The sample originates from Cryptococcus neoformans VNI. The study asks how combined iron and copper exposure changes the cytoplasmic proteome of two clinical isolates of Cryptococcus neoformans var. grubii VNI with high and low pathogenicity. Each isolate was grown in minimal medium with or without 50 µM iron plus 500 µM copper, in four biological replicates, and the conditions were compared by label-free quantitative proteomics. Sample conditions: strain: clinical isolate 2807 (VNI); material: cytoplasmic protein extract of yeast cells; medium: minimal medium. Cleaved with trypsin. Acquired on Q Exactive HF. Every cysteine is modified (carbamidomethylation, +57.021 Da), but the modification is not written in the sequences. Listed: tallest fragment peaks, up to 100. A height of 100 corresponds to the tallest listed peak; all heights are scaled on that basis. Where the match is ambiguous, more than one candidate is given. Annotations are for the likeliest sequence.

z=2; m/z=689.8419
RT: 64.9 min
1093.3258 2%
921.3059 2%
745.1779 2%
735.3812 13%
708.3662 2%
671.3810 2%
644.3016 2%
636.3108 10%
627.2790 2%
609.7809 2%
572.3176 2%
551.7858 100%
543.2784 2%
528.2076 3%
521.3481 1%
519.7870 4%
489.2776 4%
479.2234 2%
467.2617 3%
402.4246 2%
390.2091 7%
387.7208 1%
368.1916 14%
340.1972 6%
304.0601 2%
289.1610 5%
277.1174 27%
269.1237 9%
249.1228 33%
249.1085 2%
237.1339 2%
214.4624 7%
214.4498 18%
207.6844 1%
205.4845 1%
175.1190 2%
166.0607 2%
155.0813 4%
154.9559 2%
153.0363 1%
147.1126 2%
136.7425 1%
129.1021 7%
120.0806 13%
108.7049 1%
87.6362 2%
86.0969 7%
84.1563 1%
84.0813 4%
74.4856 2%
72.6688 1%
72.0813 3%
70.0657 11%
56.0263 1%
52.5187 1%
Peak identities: 175.1190 [y1 +R], 289.1610 [y3 +GG], 390.2091 [y4 +T], 489.2776 [y5 +V], 636.3108 [y6 +M[+15.9949]], 735.3812 [y7 +V], 368.1916 [y7^2], 551.7858 [y11^2], 277.1174 [b2 +FE], 644.3016 [b6], 572.3176 [y6-CH4SO], 671.3810 [y7-CH4SO], 519.7870 [y11-CH4SO^2], 543.2784 [y11-NH3^2], 528.2076 [b5-NH3], 627.2790 [b6-NH3], 249.1228 [a2], 155.0813 [internal PG], 269.1237 [internal PGN], 467.2617 [internal PGNVV], 70.0657 [imm P], 72.0813 [imm V], 120.0806 [imm F]
Sequence: FEPGNVVM[+15.9949]VTGGR - very high, 99%
Error: -1.3 ppm; Matched intensity: 75%; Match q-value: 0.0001; From protein: 40S ribosomal protein S4 (CNAG_00640, J9VF99); Taxon: Cryptococcus neoformans; Neutral mass: 1377.669 Da; Order not fixed by the main ion series: F1-E2, P3-V6